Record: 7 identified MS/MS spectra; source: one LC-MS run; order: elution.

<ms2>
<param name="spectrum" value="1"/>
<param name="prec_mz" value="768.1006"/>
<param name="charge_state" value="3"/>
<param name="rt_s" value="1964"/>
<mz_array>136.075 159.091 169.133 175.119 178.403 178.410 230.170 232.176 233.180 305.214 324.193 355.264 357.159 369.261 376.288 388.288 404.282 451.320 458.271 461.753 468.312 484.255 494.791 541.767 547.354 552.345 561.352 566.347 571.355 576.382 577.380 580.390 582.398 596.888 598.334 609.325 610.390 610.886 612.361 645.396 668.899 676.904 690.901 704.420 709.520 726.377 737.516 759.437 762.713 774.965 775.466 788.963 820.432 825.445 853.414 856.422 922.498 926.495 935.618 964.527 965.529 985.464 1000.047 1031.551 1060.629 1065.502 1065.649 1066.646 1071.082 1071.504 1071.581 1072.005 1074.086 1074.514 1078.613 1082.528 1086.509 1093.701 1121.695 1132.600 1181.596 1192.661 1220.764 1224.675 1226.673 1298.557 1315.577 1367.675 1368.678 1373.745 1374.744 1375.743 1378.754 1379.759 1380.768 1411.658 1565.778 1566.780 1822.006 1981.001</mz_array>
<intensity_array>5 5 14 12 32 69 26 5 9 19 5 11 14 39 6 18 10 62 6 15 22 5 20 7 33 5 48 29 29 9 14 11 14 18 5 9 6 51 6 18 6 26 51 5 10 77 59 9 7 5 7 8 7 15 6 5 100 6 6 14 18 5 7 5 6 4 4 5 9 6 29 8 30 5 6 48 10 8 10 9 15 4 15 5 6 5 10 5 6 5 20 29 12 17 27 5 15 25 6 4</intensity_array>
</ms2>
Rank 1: [+304.2071]-K[+304.2071]PTWVC[+57.0215]PVC[+57.0215]DK[+304.2071] (firm)
Chemical formula: C85[13C]21H171N19[15N]6O26S2 | Matched intensity: 49% | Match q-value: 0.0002 | Source protein: E3 SUMO-protein ligase PIAS1 (PIAS1, O75925) | Protein's organism: Homo sapiens | Precursor neutral mass: 2301.280 Da
Peaks accounted for: 159.09 is W immonium, 305.21 is tag ion, 357.16 is int VC[+57.0215]P, 369.26 is b1++, 451.32 is y1+, 461.75 is y5++, 468.31 is b3++, 484.26 is int PTWV, 541.77 is y6++, 552.35 is b4-H2O++, 561.35 is b4++, 566.35 is y2+, 610.89 is b5++, 690.90 is b6++, 709.52 is a1+, 726.38 is y3+, 737.52 is b1+, 788.96 is b8++, 825.45 is y4+, 922.50 is y5+, 926.50 is b10++, 935.62 is b3+, 1065.50 is y6-NH3+, 1082.53 is y6+, 1093.70 is a4+, 1121.70 is b4+, 1181.60 is y7+, 1220.76 is b5+, 1367.68 is y8+, 1368.68 is y8+ iso1, 1565.78 is y10+, 1566.78 is y10+ iso1
Another precursor seems to contribute: [+304.2071]-RGEIIDNDTEEEFYLR (3+), giving 175.12 is y1+, 598.33 is y4+, 856.42 is y6+, 985.46 is y7+, 1086.51 is y8+, 1315.58 is y10+

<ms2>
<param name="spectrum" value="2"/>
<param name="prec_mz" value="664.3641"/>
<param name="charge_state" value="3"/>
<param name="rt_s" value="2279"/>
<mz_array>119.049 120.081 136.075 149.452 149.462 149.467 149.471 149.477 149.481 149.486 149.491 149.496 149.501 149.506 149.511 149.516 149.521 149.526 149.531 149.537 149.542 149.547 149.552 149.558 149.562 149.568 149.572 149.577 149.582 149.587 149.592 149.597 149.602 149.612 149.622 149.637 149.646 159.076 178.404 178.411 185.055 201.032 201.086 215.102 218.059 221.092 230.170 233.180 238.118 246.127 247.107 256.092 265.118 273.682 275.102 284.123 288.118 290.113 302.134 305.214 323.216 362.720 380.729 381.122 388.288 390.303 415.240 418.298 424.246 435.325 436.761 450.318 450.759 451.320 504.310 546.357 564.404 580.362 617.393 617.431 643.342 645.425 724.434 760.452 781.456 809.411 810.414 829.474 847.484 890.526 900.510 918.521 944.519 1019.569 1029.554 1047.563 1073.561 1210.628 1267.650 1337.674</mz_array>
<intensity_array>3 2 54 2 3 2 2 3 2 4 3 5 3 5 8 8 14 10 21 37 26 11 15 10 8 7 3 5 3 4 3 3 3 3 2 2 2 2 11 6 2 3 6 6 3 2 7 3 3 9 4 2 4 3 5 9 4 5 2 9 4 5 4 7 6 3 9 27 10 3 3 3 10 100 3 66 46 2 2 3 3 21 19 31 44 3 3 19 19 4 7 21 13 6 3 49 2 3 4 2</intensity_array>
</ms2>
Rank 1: [+304.2071]-LQVDSAEYGC[+57.0215]LK[+304.2071] (firm)
Chemical formula: C75[13C]14H145N17[15N]4O27S | Matched intensity: 61% | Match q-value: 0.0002 | Source protein: Nuclear receptor subfamily 2 group F member 6 (NR2F6, P10588) | Protein's organism: Homo sapiens | Precursor neutral mass: 1990.070 Da
Peaks accounted for: 136.08 is Y immonium, 159.08 is int SA, 201.09 is int AE, 215.10 is int VD, 218.06 is int GC[+57.0215], 221.09 is int YG, 284.12 is int VDS-H2O, 288.12 is int SAE, 302.13 is int VDS, 305.21 is tag ion, 362.72 is y3++, 381.12 is int YGC[+57.0215], 390.30 is a1+, 418.30 is b1+, 451.32 is y1+, 546.36 is b2+, 564.40 is y2+, 617.43 is a3+, 645.43 is b3+, 724.43 is y3+, 760.45 is b4+, 781.46 is y4+, 829.47 is b5-H2O+, 847.48 is b5+, 890.53 is a6+, 900.51 is b6-H2O+, 918.52 is b6+, 944.52 is y5+, 1019.57 is a7+, 1029.55 is b7-H2O+, 1047.56 is b7+, 1073.56 is y6+, 1210.63 is b8+, 1267.65 is b9+

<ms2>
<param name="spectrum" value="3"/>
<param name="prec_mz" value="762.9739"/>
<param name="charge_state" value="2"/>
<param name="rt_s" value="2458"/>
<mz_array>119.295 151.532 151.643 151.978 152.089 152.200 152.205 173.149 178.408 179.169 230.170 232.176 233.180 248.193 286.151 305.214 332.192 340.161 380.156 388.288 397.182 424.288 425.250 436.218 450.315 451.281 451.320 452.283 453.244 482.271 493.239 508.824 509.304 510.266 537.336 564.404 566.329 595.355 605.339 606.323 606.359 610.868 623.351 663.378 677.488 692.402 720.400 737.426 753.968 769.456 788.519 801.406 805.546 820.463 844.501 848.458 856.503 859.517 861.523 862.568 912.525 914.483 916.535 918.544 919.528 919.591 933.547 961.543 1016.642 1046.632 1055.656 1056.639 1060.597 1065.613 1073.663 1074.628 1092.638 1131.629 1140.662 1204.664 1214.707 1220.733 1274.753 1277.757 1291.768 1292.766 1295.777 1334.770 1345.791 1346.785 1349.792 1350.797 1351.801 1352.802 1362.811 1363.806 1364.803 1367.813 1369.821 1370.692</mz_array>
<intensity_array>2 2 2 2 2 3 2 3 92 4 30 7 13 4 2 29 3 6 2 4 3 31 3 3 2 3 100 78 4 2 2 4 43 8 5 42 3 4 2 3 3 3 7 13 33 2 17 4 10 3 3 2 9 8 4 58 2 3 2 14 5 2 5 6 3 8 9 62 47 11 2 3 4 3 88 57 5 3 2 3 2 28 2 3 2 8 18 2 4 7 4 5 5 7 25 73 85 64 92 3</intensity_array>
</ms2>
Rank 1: [+304.2071]-FGPGGQLIK[+304.2071] (firm)
Chemical formula: C59[13C]14H119N13[15N]4O17 | Matched intensity: 52% | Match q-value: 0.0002 | Source protein: Protein transport protein Sec16A (SEC16A, O15027) | Protein's organism: Homo sapiens | Precursor neutral mass: 1523.933 Da
Peaks accounted for: 305.21 is tag ion, 340.16 is int PGGQ, 424.29 is a1+, 451.32 is y1+, 452.28 is b1+, 453.24 is int PGGQL, 508.82 is y7++, 509.30 is b2+, 537.34 is y8++, 564.40 is y2+, 566.33 is int PGGQLI, 606.36 is b3+, 663.38 is b4+, 677.49 is y3+, 692.40 is a5+, 720.40 is b5+, 753.97 is parent-H2O++, 788.52 is y4-NH3+, 805.55 is y4+, 820.46 is a6+, 848.46 is b6+, 862.57 is y5+, 919.59 is y6+, 933.55 is a7+, 961.54 is b7+, 1016.64 is y7+, 1046.63 is a8+, 1056.64 is y8-NH3+, 1073.66 is y8+, 1074.63 is b8+

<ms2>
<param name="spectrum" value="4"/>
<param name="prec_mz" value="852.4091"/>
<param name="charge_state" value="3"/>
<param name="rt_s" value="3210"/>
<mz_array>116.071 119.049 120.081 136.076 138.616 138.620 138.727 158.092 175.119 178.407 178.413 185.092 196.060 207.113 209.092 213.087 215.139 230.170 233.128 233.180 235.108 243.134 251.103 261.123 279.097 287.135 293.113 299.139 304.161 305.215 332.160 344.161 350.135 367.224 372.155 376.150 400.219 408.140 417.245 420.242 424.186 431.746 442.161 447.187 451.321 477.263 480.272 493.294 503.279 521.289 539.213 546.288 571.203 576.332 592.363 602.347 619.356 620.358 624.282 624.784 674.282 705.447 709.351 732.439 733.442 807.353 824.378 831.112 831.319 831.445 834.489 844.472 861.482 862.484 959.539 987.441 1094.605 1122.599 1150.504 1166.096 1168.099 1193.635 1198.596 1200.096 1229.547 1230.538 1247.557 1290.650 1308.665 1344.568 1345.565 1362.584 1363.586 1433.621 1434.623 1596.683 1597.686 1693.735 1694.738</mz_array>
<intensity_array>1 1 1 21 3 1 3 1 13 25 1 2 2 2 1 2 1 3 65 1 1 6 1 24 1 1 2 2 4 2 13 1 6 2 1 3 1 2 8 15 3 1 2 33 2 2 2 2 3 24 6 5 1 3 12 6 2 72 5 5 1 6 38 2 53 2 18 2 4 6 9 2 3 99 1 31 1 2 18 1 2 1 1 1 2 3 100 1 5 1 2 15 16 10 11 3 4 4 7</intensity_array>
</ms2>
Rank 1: [+304.2071]-DTVLEPYADPYYDYEIER (firm)
Chemical formula: C111[13C]7H168N22[15N]2O39 | Matched intensity: 91% | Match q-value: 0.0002 | Source protein: Zinc finger CCCH domain-containing protein 18 (ZC3H18, Q86VM9) | Protein's organism: Homo sapiens | Precursor neutral mass: 2554.205 Da
Peaks accounted for: 136.08 is Y immonium, 158.09 is y1-NH3+, 175.12 is y1+, 185.09 is int DP-CO, 207.11 is int YA-CO, 213.09 is int DP, 215.14 is int LE-CO, 233.13 is int PY-CO, 235.11 is int YA, 243.13 is int LE, 251.10 is int YD-CO, 261.12 is int PY, 279.10 is int YD, 287.14 is y2-NH3+, 293.11 is int YE, 304.16 is y2+, 305.22 is tag ion, 332.16 is int PYA, 350.14 is int YAD, 376.15 is int DPY, 400.22 is y3-NH3+, 408.14 is int DYE, 417.25 is y3+, 420.24 is b1+, 424.19 is int PYY, 442.16 is int YYD, 447.19 is int PYAD, 493.29 is a2+, 503.28 is b2-H2O+, 521.29 is b2+, 539.21 is int DPYY, 546.29 is y4+, 571.20 is int YDYE, 592.36 is a3+, 602.35 is b3-H2O+, 620.36 is b3+, 624.28 is y9++, 624.78 is y9++ iso1, 705.45 is a4+, 709.35 is y5+, 733.44 is b4+, 807.35 is y6-NH3+, 824.38 is y6+, 831.32 is int PYYDYE, 834.49 is a5+, 844.47 is b5-H2O+, 862.48 is b5+, 959.54 is b6+, 987.44 is y7+, 1094.61 is a7+, 1122.60 is b7+, 1150.50 is y8+, 1193.64 is b8+, 1229.55 is y9-H2O+, 1230.54 is y9-NH3+, 1247.56 is y9+, 1290.65 is b9-H2O+, 1308.67 is b9+, 1344.57 is y10-H2O+, 1345.57 is y10-NH3+, 1362.58 is y10+, 1363.59 is y10+ iso1, 1433.62 is y11+, 1434.62 is y11+ iso1, 1596.68 is y12+, 1597.69 is y12+ iso1, 1693.74 is y13+, 1694.74 is y13+ iso1

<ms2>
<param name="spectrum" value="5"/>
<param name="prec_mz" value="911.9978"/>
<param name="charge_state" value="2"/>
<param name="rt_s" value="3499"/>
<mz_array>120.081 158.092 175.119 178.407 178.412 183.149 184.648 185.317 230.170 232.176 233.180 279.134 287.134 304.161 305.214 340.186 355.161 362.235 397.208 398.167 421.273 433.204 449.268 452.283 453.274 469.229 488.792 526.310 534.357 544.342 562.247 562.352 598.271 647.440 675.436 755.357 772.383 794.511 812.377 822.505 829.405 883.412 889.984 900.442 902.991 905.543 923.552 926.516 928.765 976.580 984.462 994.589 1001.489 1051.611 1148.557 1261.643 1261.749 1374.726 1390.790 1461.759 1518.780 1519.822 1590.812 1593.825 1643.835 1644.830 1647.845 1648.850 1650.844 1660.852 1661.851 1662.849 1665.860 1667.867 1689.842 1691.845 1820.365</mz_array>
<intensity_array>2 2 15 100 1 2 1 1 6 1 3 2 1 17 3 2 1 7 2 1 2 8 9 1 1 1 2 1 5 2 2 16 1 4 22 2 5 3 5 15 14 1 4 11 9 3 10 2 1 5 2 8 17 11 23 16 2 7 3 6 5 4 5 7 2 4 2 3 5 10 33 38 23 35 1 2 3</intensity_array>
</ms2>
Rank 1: [+304.2071]-GSLLFTAGPLEEER (firm)
Chemical formula: C75[13C]7H132N18[15N]2O26 | Matched intensity: 50% | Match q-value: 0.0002 | Source protein: Biliverdin reductase A (BLVRA, P53004) | Protein's organism: Homo sapiens | Precursor neutral mass: 1821.981 Da
Peaks accounted for: 120.08 is F immonium, 158.09 is y1-NH3+, 175.12 is y1+, 287.13 is y2-NH3+, 304.16 is y2+, 305.21 is tag ion, 340.19 is int PLE, 362.24 is b1+, 397.21 is int GPLE, 421.27 is a2+, 433.20 is y3+, 449.27 is b2+, 469.23 is int PLEE, 534.36 is a3+, 544.34 is b3-H2O+, 562.25 is y4+, 562.35 is b3+, 598.27 is int PLEEE, 647.44 is a4+, 675.44 is b4+, 755.36 is y6-NH3+, 772.38 is y6+, 794.51 is a5+, 812.38 is y7-NH3+, 822.51 is b5+, 829.41 is y7+, 883.41 is y8-NH3+, 900.44 is y8+, 902.99 is parent-H2O++, 905.54 is b6-H2O+, 923.55 is b6+, 976.58 is b7-H2O+, 984.46 is y9-NH3+, 994.59 is b7+, 1001.49 is y9+, 1051.61 is b8+, 1148.56 is y10+, 1261.64 is y11+, 1261.75 is b10+, 1374.73 is y12+, 1390.79 is b11+, 1461.76 is y13+, 1519.82 is b12+

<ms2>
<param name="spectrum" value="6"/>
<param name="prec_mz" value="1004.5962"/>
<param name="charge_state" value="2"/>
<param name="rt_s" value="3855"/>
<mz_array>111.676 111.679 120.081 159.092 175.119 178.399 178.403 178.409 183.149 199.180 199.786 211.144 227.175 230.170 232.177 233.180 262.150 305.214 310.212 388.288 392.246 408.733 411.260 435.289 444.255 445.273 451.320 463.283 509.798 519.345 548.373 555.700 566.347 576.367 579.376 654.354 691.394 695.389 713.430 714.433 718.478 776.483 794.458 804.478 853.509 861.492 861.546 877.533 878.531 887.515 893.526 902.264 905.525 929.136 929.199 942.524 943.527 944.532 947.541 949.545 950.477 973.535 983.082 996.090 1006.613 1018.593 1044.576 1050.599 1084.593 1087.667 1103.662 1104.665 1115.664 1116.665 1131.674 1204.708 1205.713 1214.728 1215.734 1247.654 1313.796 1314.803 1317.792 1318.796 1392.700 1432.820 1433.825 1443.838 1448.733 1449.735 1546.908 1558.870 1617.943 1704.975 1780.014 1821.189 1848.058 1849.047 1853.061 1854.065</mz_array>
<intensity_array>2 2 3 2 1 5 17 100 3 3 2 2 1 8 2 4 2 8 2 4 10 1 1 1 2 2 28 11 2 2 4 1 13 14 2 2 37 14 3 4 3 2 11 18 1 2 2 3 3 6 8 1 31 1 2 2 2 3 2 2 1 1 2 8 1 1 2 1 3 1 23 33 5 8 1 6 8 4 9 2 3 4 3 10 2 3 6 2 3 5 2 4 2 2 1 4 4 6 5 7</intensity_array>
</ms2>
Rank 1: [+304.2071]-SAIDLTPIVVEDK[+304.2071] (firm)
Chemical formula: C78[13C]14H156N16[15N]4O28 | Matched intensity: 47% | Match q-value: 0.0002 | Source protein: Chromodomain-helicase-DNA-binding protein 4 (CHD4, Q14839) | Protein's organism: Homo sapiens | Precursor neutral mass: 2007.178 Da
Peaks accounted for: 183.15 is int PI-CO, 211.14 is int PI, 305.21 is tag ion, 310.21 is int PIV, 392.25 is b1+, 411.26 is int TPIV, 435.29 is a2+, 445.27 is b2-H2O+, 451.32 is y1+, 463.28 is b2+, 548.37 is a3+, 566.35 is y2+, 576.37 is b3+, 691.39 is b4+, 695.39 is y3+, 776.48 is a5+, 794.46 is y4+, 804.48 is b5+, 877.53 is a6+, 878.53 is a6+ iso1, 887.52 is b6-H2O+, 893.53 is y5+, 905.53 is b6+, 996.09 is parent-NH3++, 1006.61 is y6+, 1087.67 is a8+, 1103.66 is y7+, 1115.66 is b8+, 1204.71 is y8+, 1205.71 is y8+ iso1, 1214.73 is b9+, 1313.80 is b10+, 1314.80 is b10+ iso1, 1317.79 is y9+, 1432.82 is y10+

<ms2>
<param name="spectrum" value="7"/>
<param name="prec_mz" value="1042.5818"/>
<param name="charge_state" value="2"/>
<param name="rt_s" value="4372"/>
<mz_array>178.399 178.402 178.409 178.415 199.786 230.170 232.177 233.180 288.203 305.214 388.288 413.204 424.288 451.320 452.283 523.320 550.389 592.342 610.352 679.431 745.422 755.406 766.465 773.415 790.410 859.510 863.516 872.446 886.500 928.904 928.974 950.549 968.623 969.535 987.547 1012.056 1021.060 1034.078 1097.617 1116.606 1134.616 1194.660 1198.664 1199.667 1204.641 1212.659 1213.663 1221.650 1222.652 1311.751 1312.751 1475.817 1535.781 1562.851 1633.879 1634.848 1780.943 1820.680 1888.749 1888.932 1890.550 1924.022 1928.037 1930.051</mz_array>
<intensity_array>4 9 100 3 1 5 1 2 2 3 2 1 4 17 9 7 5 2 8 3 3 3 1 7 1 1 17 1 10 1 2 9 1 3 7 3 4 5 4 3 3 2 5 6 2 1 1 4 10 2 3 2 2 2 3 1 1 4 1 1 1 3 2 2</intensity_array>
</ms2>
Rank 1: [+304.2071]-FASYLTFSPSEVK[+304.2071] (firm)
Chemical formula: C86[13C]14H152N16[15N]4O27 | Matched intensity: 45% | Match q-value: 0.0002 | Source protein: Delta-1-pyrroline-5-carboxylate synthase (ALDH18A1, P54886) | Protein's organism: Homo sapiens | Precursor neutral mass: 2083.149 Da
Peaks accounted for: 305.21 is tag ion, 413.20 is int PSEV, 424.29 is a1+, 451.32 is y1+, 452.28 is b1+, 523.32 is b2+, 550.39 is y2+, 592.34 is b3-H2O+, 610.35 is b3+, 679.43 is y3+, 745.42 is a4+, 755.41 is b4-H2O+, 766.47 is y4+, 773.42 is b4+, 863.52 is y5+, 886.50 is b5+, 950.55 is y6+, 969.54 is b6-H2O+, 987.55 is b6+, 1034.08 is parent-NH3++, 1097.62 is y7+, 1116.61 is b7-H2O+, 1134.62 is b7+, 1198.66 is y8+, 1199.67 is y8+ iso1, 1221.65 is b8+, 1311.75 is y9+, 1312.75 is y9+ iso1

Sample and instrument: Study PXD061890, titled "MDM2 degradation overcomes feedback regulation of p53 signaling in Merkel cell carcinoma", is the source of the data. Organism: Homo sapiens. Enzyme used for proteolysis: trypsin. Precursors were fragmented using HCD; instrument: Orbitrap Fusion Lumos.